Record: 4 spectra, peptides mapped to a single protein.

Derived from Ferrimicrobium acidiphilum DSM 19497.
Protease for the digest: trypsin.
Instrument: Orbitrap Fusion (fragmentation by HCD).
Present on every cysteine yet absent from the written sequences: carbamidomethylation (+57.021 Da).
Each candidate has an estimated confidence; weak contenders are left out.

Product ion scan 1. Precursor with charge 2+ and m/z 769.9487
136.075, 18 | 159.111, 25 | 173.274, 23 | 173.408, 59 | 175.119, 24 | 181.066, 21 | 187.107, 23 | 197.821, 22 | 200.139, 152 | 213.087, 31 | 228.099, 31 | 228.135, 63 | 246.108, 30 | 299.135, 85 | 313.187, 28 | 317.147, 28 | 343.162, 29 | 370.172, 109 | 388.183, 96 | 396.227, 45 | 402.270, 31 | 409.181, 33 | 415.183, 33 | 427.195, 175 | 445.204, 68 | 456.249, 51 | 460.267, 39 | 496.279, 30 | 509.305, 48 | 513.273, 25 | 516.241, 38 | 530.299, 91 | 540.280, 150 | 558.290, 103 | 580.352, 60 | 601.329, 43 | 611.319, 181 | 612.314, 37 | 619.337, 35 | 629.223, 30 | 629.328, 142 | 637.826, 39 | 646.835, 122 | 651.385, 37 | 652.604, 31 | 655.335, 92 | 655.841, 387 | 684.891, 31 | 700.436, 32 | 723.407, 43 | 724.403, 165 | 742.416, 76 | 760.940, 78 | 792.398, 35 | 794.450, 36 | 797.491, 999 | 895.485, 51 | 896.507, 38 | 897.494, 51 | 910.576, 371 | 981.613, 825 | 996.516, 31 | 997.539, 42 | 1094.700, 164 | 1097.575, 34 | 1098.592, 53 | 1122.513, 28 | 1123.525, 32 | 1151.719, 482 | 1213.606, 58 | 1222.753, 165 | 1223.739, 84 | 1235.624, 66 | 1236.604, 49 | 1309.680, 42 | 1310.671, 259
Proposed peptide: SGTAAGIALPGIQIAAK (very strong, 99%)
Ions assigned: 200.139 [y2-H2O], 228.099 [b3-H2O], 246.108 [b3], 299.135 [b4-H2O], 313.187 [int(QIA)], 317.147 [b4], 370.172 [b5-H2O], 388.183 [b5], 396.227 [int(PGIQ)], 402.270 [y4], 427.195 [b6-H2O], 445.204 [b6], 530.299 [a7], 540.280 [b7-H2O], 558.290 [b7], 580.352 [int(PGIQIA)], 601.329 [a8], 611.319 [b8-H2O], 629.328 [b8], 700.436 [y7], 724.403 [b9-H2O], 742.416 [b9], 760.940 [p-H2O^2], 797.491 [y8], 910.576 [y9], 981.613 [y10], 1094.700 [y11], 1151.719 [y12], 1222.753 [y13]

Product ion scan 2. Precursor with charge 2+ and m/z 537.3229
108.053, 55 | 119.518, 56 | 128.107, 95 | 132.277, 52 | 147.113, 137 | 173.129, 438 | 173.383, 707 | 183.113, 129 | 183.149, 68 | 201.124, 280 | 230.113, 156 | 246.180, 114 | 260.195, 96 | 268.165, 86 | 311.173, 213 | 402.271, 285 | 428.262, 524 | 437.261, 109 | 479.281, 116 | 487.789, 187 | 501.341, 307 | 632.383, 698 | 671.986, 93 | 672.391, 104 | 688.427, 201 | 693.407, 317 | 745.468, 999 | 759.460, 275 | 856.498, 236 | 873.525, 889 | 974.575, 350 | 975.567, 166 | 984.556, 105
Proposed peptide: VTQLMVGVVK (very strong, 99%)
Ions assigned: 147.113 [y1], 173.129 [a2], 183.113 [b2-H2O], 201.124 [b2], 230.113 [int(TQ)], 246.180 [y2], 311.173 [b3-H2O], 402.271 [y4], 437.261 [y8^2], 479.281 [y9-NH3^2], 487.789 [y9^2], 501.341 [y5], 632.383 [y6], 745.468 [y7], 856.498 [y8-NH3], 873.525 [y8], 974.575 [y9]

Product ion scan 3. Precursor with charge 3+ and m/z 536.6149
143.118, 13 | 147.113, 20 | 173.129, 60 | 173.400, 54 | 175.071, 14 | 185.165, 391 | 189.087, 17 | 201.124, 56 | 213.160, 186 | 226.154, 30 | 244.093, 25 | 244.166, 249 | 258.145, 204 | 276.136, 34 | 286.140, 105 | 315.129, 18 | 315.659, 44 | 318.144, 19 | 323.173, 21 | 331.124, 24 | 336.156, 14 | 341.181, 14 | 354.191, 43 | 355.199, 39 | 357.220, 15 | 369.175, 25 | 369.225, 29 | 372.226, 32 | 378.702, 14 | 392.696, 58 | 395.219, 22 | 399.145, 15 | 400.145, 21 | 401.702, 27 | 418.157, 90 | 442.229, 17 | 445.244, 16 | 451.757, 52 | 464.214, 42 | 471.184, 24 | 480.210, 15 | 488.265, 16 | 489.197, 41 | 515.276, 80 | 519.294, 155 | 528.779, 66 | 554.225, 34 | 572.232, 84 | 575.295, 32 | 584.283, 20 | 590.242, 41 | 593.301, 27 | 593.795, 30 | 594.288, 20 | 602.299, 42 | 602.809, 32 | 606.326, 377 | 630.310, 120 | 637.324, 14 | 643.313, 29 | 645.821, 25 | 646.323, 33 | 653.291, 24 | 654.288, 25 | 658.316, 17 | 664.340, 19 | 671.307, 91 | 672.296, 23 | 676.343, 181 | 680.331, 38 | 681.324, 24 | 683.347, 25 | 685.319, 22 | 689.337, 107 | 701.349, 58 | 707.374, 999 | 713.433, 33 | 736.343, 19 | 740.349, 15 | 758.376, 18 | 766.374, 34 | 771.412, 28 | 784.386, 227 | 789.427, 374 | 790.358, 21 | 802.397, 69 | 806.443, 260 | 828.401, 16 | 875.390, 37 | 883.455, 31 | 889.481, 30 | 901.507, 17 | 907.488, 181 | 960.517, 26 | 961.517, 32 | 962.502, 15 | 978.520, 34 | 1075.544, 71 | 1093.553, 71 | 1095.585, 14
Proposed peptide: VISSQDATVTSFQPK (very strong, 99%)
Ions assigned: 147.113 [y1], 173.129 [int(IS-CO)], 175.071 [int(SS)], 185.165 [a2], 189.087 [int(TS)], 201.124 [int(IS)], 213.160 [b2], 226.154 [y2-H2O], 244.093 [int(QD)], 244.166 [y2], 276.136 [int(FQ)], 315.129 [int(QDA)], 318.144 [int(TSF-H2O)], 331.124 [int(SQD)], 336.156 [int(TSF)], 354.191 [y6^2], 355.199 [y3-NH3], 372.226 [y3], 418.157 [int(SSQD)], 445.244 [y8-H2O^2], 464.214 [int(TSFQ)], 519.294 [y4], 606.326 [y5], 630.310 [b6], 645.821 [y12-H2O^2], 646.323 [y12-H2O^2 iso1], 689.337 [y13-H2O^2], 701.349 [b7], 707.374 [y6], 784.386 [b8-H2O], 802.397 [b8], 806.443 [y7], 883.455 [b9-H2O], 889.481 [y8-H2O], 907.488 [y8], 960.517 [y9-H2O], 978.520 [y9], 1075.544 [y10-H2O], 1093.553 [y10]

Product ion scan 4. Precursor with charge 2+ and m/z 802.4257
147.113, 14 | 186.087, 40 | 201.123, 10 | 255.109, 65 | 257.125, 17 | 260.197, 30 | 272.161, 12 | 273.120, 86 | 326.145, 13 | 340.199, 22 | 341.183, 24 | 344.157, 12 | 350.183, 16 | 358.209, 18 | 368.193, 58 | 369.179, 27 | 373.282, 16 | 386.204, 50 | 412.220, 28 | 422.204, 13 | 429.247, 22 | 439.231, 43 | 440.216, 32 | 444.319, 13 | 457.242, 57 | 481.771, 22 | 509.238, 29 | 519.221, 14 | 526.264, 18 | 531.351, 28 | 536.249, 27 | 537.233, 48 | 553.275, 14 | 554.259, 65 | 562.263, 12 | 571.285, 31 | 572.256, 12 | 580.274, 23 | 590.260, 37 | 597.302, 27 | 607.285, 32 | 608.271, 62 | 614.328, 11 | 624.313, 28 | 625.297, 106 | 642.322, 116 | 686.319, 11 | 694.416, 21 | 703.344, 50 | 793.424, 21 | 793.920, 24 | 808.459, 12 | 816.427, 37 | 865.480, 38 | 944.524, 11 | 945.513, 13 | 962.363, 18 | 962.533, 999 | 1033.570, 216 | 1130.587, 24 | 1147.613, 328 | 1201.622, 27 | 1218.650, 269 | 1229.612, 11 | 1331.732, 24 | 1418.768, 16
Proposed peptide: ANSLANAPGNYSAIIK (very strong, 99%)
Ions assigned: 147.113 [y1], 186.087 [b2], 201.123 [int(SL)], 255.109 [b3-H2O], 257.125 [int(ANA)], 260.197 [y2], 272.161 [int(SLA)], 273.120 [b3], 358.209 [a4], 368.193 [b4-H2O], 369.179 [b4-NH3], 373.282 [y3], 386.204 [b4], 429.247 [a5], 439.231 [b5-H2O], 440.216 [b5-NH3], 444.319 [y4], 457.242 [b5], 481.771 [y9^2], 519.221 [int(PGNYS)], 531.351 [y5], 553.275 [b6-H2O], 554.259 [b6-NH3], 571.285 [b6], 590.260 [int(PGNYSA)], 614.328 [a7], 624.313 [b7-H2O], 625.297 [b7-NH3], 642.322 [b7], 694.416 [y6], 793.424 [p-H2O^2], 793.920 [p-NH3^2], 808.459 [y7], 865.480 [y8], 944.524 [y9-H2O], 945.513 [y9-NH3], 962.533 [y9], 1033.570 [y10], 1130.587 [y11-NH3], 1147.613 [y11], 1201.622 [y12-NH3], 1218.650 [y12], 1331.732 [y13], 1418.768 [y14]

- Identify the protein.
  Penicillin-binding protein A (pbpA, A0A0D8FUB7).

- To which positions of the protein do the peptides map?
  ANSLANAPGNYSAIIK (31-46), VISSQDATVTSFQPK (365-379), VTQLMVGVVK (393-402), SGTAAGIALPGIQIAAK (403-419).

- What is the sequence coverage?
  58 of 490 residues (12%).